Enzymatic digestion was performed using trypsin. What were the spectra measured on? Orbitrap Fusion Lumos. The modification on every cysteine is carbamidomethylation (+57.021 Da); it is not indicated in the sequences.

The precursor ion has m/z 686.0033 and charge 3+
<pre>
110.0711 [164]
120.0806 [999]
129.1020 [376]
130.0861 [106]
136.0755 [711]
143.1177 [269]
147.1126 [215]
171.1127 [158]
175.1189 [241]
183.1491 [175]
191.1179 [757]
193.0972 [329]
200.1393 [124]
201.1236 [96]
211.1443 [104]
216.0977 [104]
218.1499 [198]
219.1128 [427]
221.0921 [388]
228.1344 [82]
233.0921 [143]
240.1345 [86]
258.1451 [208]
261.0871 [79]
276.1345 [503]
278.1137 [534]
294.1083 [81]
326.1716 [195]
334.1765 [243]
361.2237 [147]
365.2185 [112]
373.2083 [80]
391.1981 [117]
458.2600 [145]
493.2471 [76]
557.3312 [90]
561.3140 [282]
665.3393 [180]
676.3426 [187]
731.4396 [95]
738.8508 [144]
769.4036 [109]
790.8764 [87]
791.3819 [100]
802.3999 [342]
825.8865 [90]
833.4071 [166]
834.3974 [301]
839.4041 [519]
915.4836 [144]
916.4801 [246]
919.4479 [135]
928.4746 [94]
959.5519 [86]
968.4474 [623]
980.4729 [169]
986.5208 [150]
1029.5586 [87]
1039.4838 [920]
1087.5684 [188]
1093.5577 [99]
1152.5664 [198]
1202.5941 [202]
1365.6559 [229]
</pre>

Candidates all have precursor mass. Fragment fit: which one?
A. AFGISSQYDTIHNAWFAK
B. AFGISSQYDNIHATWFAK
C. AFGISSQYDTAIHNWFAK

C, namely AFGISSQYDTAIHNWFAK.

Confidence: 99%
Matched peaks:
110.0711 → imm H
120.0806 → imm F
129.1020 → y1-18
130.0861 → y1-17
136.0755 → imm Y
143.1177 → int. GI-28
147.1126 → y1
171.1127 → int. GI
191.1179 → a2
200.1393 → y2-18
201.1236 → y2-17
216.0977 → int. SQ
218.1499 → y2
219.1128 → b2
240.1345 → int. GIS-18
258.1451 → int. GIS
276.1345 → b3
365.2185 → y3
665.3393 → y5
738.8508 → y12-17^2
790.8764 → y13^2
791.3819 → y13^2 isotope
802.3999 → y6
825.8865 → y14-17^2
834.3974 → y14^2
915.4836 → y7
919.4479 → y16^2
986.5208 → y8
1087.5684 → y9
1202.5941 → y10
1365.6559 → y11